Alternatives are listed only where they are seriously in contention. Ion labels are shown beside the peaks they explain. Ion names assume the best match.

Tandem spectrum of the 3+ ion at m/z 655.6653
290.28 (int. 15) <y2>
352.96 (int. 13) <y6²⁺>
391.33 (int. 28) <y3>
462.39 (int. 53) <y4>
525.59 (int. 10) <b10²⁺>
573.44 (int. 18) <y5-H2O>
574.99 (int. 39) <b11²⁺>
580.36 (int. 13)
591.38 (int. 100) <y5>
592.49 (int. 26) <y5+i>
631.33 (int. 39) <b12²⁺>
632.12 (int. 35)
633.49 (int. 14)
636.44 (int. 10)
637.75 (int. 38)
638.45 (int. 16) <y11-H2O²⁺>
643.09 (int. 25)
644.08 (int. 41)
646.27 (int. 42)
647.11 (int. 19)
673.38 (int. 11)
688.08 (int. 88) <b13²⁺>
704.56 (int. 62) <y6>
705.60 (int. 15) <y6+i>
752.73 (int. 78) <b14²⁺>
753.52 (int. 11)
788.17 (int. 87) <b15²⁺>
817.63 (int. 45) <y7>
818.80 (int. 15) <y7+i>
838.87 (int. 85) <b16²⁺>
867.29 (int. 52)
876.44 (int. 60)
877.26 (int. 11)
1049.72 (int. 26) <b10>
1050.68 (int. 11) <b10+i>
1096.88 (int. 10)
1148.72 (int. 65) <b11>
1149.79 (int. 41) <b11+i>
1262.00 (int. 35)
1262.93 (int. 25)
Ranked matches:
1. TLSEAGIDDFVILEATDR | 0.90
Monoisotopic mass: 1963.9739 Da
Mass error: +0.1 ppm
Explained intensity: 68%
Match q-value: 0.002
Measured neutral mass: 1963.974 Da
Peptide ends: one end was not made by the enzyme
Residues the ladder does not order: T1-F10, D17-R18

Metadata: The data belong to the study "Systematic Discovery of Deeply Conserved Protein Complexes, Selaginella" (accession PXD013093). Organism(s): Selaginella moellendorffii. The proteins were cleaved with trypsin. Mass spectrometer used: Orbitrap Fusion Lumos. Fragment m/z values are accurate only to about 0.5.